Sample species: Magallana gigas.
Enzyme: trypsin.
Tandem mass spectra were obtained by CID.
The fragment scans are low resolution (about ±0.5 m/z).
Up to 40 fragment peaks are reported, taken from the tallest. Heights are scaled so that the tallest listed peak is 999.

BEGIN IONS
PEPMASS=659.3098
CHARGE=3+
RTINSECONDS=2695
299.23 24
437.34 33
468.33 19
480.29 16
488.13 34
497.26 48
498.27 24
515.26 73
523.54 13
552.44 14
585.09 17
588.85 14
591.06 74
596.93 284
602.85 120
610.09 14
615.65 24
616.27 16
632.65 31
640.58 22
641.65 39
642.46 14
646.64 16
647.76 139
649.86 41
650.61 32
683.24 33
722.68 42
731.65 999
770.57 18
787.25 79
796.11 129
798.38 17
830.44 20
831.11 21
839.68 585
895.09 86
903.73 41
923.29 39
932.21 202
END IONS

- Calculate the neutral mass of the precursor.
  By the relation M = (m/z − 1.00728) × 3, M is 1974.908 Da.

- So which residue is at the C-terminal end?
  Arginine, symbol R.

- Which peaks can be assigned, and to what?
  437.34 -> y3 +VYR, 632.65 -> y10++, 731.65 -> y12++ +PT, 488.13 -> y12+++, 796.11 -> y13++ +E, 839.68 -> y14++ +S, 903.73 -> y15++ +Q, 602.85 -> y15+++, 932.21 -> y16++ +G, 299.23 -> b3 +LGQ, 515.26 -> b5 +SE, 647.76 -> b12++, 830.44 -> y14-H2O++, 497.26 -> b5-H2O

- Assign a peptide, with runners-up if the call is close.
  LGQSEPTSLQHDMDVYR, probability 99%

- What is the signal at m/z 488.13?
  m/z 488.13 is identified as y12+++, representing the last 12 residues (PTSLQHDMDVYR), charge 3+.